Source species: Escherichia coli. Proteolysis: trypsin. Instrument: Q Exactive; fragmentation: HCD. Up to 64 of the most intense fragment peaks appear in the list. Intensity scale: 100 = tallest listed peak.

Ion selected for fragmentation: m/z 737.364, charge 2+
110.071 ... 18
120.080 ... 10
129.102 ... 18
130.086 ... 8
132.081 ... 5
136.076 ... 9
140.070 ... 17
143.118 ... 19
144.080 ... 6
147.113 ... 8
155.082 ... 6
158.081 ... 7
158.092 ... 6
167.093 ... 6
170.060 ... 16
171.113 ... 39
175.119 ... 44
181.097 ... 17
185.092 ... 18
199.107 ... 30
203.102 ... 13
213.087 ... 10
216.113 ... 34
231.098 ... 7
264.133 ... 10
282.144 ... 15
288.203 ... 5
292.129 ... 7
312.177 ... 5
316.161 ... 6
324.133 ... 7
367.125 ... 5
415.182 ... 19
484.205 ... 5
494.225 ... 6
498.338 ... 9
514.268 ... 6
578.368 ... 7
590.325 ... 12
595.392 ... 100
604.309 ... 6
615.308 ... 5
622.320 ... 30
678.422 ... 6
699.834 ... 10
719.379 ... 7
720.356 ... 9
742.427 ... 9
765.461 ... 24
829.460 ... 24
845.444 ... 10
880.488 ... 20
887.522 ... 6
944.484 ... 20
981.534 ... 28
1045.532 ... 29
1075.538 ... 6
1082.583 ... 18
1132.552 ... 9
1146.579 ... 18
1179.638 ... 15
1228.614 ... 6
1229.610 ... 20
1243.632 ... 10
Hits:
1. ETPTTDSM(ox)PPLLR | 0.99
Molecular formula: C62H104N16O23S
Theoretical neutral mass: 1472.7181 Da
Share of listed intensity explained: 52%
Backbone bonds with an ion: 10 of 12
From protein: Tetracycline repressor protein (tetR, F2WK53)
Position in protein: 159-171
Taxon: Escherichia coli
Observed mass: 1472.713 Da
Order not shown by the fragments: E1-T2, P10-L11
Identified fragments: [(158.092, "y1-NH3+"), (175.119, "y1+"), (203.102, "a2+"), (213.087, "b2-H2O+"), (231.098, "b2+"), (288.203, "y2+"), (415.182, "PTTD internal"), (498.338, "y4+"), (514.268, "y9-H2O++"), (578.368, "y5-NH3+"), (590.325, "y11-CH4SO++"), (595.392, "y5+"), (622.320, "y11++"), (742.427, "y6+"), (765.461, "y7-CH4SO+"), (829.460, "y7+"), (880.488, "y8-CH4SO+"), (944.484, "y8+"), (981.534, "y9-CH4SO+"), (1045.532, "y9+"), (1082.583, "y10-CH4SO+"), (1146.579, "y10+"), (1179.638, "y11-CH4SO+"), (1243.632, "y11+")]